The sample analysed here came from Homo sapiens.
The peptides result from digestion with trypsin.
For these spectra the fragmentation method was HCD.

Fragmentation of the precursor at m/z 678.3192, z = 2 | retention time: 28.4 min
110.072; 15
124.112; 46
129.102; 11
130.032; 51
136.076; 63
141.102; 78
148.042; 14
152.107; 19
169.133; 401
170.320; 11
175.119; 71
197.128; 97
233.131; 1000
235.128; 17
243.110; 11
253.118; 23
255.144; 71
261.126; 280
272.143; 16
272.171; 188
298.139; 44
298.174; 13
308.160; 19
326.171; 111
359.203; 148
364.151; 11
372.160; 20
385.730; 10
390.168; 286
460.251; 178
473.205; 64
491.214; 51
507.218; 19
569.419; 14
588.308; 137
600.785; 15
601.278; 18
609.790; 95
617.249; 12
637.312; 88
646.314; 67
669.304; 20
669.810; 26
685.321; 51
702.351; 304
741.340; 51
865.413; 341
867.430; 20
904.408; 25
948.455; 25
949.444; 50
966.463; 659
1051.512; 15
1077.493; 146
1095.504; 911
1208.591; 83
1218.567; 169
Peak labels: 175.119 (y1 +R); 272.171 (y2 +P); 359.203 (y3 +S); 460.251 (y4 +T); 588.308 (y5 +Q); 702.351 (y6 +N); 865.413 (y7 +Y); 966.463 (y8 +T); 1095.504 (y9 +E); 1208.591 (y10 +I); 261.126 (b2 +M(ox)I); 390.168 (b3 +E); 491.214 (b4 +T); 255.144 (y2-NH3); 685.321 (y6-NH3); 948.455 (y8-H2O); 949.444 (y8-NH3); 1077.493 (y9-H2O); 197.128 (b2-CH4SO); 326.171 (b3-CH4SO); 372.160 (b3-H2O); 473.205 (b4-H2O); 233.131 (a2); 646.314 (precursor-CH4SO(2+)); 669.304 (precursor-H2O(2+)); 243.110 (int NQ); 507.218 (int TYNQ); 136.076 (imm(Y)); 669.810 (precursor-H2O(2+) iso1)
ID: M(ox)IETYNQTSPR (0.99)
PTMs: oxidation on M1; Precursor error: +3.8 ppm; Bond coverage: 10 of 10; From protein: CD40 ligand (CD40LG, P29965); Residues: 1-11; Residues the ladder does not order: none